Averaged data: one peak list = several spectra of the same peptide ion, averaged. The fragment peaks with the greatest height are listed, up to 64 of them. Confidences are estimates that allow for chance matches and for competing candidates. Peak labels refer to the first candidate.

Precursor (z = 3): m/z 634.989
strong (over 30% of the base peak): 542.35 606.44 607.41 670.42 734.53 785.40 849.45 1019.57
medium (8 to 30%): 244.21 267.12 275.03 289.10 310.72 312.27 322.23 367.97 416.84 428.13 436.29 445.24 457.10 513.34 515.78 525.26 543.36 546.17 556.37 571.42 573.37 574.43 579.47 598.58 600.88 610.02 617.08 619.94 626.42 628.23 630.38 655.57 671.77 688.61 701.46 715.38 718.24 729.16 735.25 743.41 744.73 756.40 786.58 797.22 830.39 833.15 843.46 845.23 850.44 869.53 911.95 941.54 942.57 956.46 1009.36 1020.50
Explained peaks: 312.27 is b3; 322.23 is y2; 436.29 is y3; 606.44 is y5; 607.41 is y5 isotope; 610.02 is y11(2+); 734.53 is b15(2+) or y6; 756.40 is b8; 849.45 is y7; 850.44 is y7 isotope; 941.54 is b10; 942.57 is b10 isotope; 1019.57 is y9; 1020.50 is y9 isotope
Peptide candidates:
1. VVIVGC[+57.0215]GAQGLN[+0.9840]QGLNM[+15.9949]R - 0.80
2. VVIVGC[+57.0215]GAQGLNQGLN[+0.9840]M[+15.9949]R - 0.15
Taxon: Escherichia coli

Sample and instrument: Biological source: Escherichia coli. For these spectra the fragmentation method was HCD. Fragment masses are of low resolution, good to about 0.5 m/z.